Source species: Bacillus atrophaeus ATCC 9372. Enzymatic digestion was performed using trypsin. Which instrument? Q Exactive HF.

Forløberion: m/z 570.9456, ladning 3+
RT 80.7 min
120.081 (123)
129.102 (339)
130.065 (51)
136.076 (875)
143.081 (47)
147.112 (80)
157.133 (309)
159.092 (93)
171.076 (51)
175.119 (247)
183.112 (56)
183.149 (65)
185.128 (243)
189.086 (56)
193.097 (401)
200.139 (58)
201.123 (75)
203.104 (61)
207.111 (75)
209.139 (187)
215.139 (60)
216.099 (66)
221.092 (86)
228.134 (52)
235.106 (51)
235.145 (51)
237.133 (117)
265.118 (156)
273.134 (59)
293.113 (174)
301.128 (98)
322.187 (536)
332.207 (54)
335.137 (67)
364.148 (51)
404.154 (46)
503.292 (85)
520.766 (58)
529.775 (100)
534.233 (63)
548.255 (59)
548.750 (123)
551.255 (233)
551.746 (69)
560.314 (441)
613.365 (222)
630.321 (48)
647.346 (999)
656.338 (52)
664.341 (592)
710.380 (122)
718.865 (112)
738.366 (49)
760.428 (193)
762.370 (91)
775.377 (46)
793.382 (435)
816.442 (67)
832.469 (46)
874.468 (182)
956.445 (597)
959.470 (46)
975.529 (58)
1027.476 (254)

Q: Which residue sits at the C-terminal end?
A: R, that is, arginine.

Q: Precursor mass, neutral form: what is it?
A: 1709.815 Da, from (m/z − 1.00728) × 3.

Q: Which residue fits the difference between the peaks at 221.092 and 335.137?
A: Measured gap 114.045 versus residue mass 114.043: a match to asparagine (N).

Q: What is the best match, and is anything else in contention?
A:
1. GYNWNTTNISGNTLR - secure, 99%

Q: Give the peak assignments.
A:
136.076: Imm-Y
159.092: Imm-W
175.119: y1
193.097: a2
221.092: b2
335.137: b3
503.292: y4
560.314: y5
630.321: y6-NH3
647.346: y6
760.428: y7
874.468: y8
975.529: y9